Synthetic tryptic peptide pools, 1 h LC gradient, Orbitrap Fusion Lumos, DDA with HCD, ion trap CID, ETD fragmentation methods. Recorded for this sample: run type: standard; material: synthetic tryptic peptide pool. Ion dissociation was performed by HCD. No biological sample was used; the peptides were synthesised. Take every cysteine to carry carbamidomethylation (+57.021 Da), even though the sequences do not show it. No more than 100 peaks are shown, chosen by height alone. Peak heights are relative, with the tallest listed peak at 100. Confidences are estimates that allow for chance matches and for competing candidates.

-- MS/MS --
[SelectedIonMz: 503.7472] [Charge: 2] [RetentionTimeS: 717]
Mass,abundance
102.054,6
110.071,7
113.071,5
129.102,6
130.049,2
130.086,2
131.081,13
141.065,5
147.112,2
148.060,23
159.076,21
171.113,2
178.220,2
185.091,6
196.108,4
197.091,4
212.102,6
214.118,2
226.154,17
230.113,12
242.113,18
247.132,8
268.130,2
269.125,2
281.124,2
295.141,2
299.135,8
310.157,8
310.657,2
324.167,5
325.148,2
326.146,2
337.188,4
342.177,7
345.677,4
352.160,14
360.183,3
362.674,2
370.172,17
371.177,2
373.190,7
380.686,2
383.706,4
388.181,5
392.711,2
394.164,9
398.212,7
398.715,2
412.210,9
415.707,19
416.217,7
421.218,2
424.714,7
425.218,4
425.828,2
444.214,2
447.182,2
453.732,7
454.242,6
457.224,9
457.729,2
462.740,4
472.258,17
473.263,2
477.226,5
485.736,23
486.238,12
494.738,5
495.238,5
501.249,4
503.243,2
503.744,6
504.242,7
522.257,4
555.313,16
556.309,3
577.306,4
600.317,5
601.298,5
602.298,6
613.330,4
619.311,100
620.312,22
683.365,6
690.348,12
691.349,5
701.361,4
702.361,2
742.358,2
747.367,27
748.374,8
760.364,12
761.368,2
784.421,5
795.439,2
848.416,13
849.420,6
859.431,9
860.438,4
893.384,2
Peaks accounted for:
- 102.054: imm(E)
- 130.049: y1-H2O
- 131.081: a2
- 141.065: b2-H2O
- 148.060: y1
- 159.076: b2
- 212.102: internal TGA-H2O
- 226.154: internal PK
- 230.113: internal TGA
- 242.113: b3-H2O
- 247.132: y2
- 299.135: b4-H2O
- 310.157: y5++
- 310.657: y5++ isotope
- 345.677: y6++
- 360.183: a5
- 370.172: b5-H2O
- 371.177: b5-H2O isotope
- 373.190: internal PKM[Oxidation]
- 380.686: b8++
- 388.181: b5
- 392.711: y8-CH4SO++
- 394.164: y3
- 415.707: y8-H2O++
- 421.218: b9-H2O++
- 424.714: y8++
- 425.218: y8++ isotope
- 472.258: internal PKM[Oxidation]V
- 473.263: internal PKM[Oxidation]V isotope
- 494.738: precursor-H2O++
- 495.238: precursor-NH3++
- 503.744: precursor++
- 504.242: y4-H2O
- 522.257: y4
- 555.313: y5-CH4SO
- 556.309: y5-CH4SO isotope
- 601.298: y5-H2O
- 613.330: b7
- 619.311: y5
- 620.312: y5 isotope
- 683.365: y7-CH4SO
- 690.348: y6
- 691.349: y6 isotope
- 742.358: b8-H2O
- 747.367: y7
- 748.374: y7 isotope
- 760.364: b8
- 761.368: b8 isotope
- 784.421: y8-CH4SO
- 795.439: b9-CH4SO
- 848.416: y8
- 849.420: y8 isotope
- 859.431: b9
- 860.438: b9 isotope
Matches:
- GTTGAPKM[Oxidation]VE (confidence 0.99)
Molecular formula: C41H71N11O16S
Error: -0.2 ppm
Matched intensity: 71%
Bonds covered: 8 of 9
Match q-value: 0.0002
Measured neutral mass: 1005.480 Da
Order not shown by the fragments: G1-T2